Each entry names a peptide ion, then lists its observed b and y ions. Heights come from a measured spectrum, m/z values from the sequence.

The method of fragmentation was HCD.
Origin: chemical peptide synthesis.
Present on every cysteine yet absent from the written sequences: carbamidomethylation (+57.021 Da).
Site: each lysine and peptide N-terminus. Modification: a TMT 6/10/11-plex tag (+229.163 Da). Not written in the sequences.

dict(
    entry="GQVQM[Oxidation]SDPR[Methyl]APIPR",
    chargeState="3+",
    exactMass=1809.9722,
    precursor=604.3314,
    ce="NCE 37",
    mz=np.array([175.119,410.761,415.250,482.309,514.319,553.346,642.377,991.472]),
    intensity=np.array([2.0,100.0,3.0,2.0,2.0,3.0,2.0,4.0]),
    label=["y(1)","y(7) 2+","b(2)","y(4)","b(3)","y(5)","b(4)","b(7)"]
)

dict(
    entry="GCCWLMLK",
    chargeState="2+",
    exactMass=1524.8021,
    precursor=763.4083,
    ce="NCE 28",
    mz=np.array([287.192,376.276,447.222,489.360,607.253,620.400,733.484,793.332,906.416,919.564,1037.457,1079.594,1150.541]),
    intensity=np.array([17.0,100.0,16.0,44.0,23.0,52.0,29.0,26.0,48.0,21.0,45.0,17.0,42.0]),
    label=["b(1)","y(1)","b(2)","y(2)","b(3)","y(3)","y(4)","b(4)","b(5)","y(5)","b(6)","y(6)","b(7)"]
)

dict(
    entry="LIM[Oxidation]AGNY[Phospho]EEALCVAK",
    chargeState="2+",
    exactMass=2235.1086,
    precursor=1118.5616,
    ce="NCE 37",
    mz=np.array([343.254,376.276,447.313,456.338,546.381,603.374,674.411,706.412,731.432,819.496,845.475,890.533,1019.576,1148.618,1391.648,1562.712,1633.749]),
    intensity=np.array([100.0,75.0,51.0,70.0,20.0,19.0,5.0,41.0,4.0,23.0,5.0,21.0,10.0,7.0,4.0,5.0,4.0]),
    label=["b(1)","y(1)","y(2)","b(2)","y(3)","b(3)","b(4)","y(4)","b(5)","y(5)","b(6)","y(6)","y(7)","y(8)","y(9)","y(11)","y(12)"]
)

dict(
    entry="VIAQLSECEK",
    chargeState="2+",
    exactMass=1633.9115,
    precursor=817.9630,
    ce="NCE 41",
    mz=np.array([329.239,376.276,442.323,505.318,513.360,641.418,665.349,754.502,794.392,841.534,881.424,970.577,994.508,1122.566,1130.608,1193.603,1259.650,1306.687]),
    intensity=np.array([100.0,29.0,54.0,10.0,41.0,42.0,20.0,10.0,8.0,5.0,19.0,3.0,9.0,3.0,1.0,7.0,1.0,3.0]),
    label=["b(1)","y(1)","b(2)","y(2)","b(3)","b(4)","y(3)","b(5)","y(4)","b(6)","y(5)","b(7)","y(6)","y(7)","b(8)","y(8)","b(9)","y(9)"]
)

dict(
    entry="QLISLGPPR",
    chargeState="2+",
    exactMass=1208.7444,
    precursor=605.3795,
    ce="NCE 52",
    mz=np.array([175.119,270.169,272.172,358.229,369.224,370.227,426.246,471.313,539.330,584.397,626.362,671.429,739.446,784.513,841.534,852.530]),
    intensity=np.array([29.0,1.0,11.0,100.0,11.0,1.0,11.0,55.0,3.0,22.0,4.0,22.0,2.0,2.0,3.0,2.0]),
    label=["y(1)","y(5) 2+","y(2)","b(1)","y(3)","y(7) 2+","y(4)","b(2)","y(5)","b(3)","y(6)","b(4)","y(7)","b(5)","b(6)","y(8)"]
)

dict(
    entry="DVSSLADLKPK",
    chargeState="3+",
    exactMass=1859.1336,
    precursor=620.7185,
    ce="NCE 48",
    mz=np.array([345.197,376.276,415.797,444.266,472.339,473.328,529.852,531.298,618.330,694.414,708.945,731.414,802.451,830.586,917.478,1030.562]),
    intensity=np.array([90.0,28.0,3.0,21.0,19.0,100.0,1.0,18.0,23.0,2.0,1.0,12.0,7.0,1.0,34.0,4.0]),
    label=["b(1)","y(1)","y(3) 2+","b(2)","y(4) 2+","y(2)","y(5) 2+","b(3)","b(4)","b(9) 2+","y(9) 2+","b(5)","b(6)","y(3)","b(7)","b(8)"]
)

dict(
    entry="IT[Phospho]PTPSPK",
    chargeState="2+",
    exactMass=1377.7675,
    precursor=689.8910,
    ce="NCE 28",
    mz=np.array([343.254,376.276,473.328,524.268,657.413,722.369,758.461,855.514,906.453]),
    intensity=np.array([12.0,2.0,18.0,52.0,32.0,3.0,2.0,100.0,1.0]),
    label=["b(1)","y(1)","y(2)","b(2)","y(4)","b(4)","y(5)","y(6)","b(6)"]
)